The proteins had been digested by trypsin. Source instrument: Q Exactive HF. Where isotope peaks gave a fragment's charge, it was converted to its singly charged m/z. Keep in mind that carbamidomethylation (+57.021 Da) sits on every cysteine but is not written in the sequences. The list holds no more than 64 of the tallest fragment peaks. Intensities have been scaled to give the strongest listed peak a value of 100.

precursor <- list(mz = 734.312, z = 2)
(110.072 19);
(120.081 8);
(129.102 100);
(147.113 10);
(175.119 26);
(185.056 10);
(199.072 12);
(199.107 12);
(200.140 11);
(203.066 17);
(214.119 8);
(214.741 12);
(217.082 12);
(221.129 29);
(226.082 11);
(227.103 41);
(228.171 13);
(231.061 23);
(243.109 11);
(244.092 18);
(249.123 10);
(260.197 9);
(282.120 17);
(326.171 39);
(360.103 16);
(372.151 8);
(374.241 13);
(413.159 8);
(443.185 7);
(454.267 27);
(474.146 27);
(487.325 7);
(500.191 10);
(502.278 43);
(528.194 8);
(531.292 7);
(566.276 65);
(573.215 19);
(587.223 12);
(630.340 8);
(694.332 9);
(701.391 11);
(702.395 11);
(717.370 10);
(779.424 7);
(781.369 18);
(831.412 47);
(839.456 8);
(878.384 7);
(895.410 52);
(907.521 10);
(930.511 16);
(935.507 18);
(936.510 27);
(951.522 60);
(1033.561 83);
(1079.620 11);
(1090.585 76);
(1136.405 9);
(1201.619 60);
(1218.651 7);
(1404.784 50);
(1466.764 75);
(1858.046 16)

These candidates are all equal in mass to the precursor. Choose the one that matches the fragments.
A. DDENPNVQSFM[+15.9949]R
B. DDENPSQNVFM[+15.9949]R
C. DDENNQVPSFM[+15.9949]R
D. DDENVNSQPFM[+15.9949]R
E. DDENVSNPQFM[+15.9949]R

Answer: D
The b and y ions that match come to 4 for A, 4 for B, 4 for C, 9 for D and 7 for E.

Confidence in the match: very high
Fragment ions: Imm-F = 120.081; y1 = 175.119; a2 = 203.066; b2 = 231.061; b3 = 360.103; b4 = 474.146; y4-CH4SO = 502.278; y4 = 566.276; b5 = 573.215; y5-CH4SO = 630.340; y5 = 694.332; y6-CH4SO = 717.370; y6 = 781.369; y7-CH4SO = 831.412; y7-NH3 = 878.384; y7 = 895.410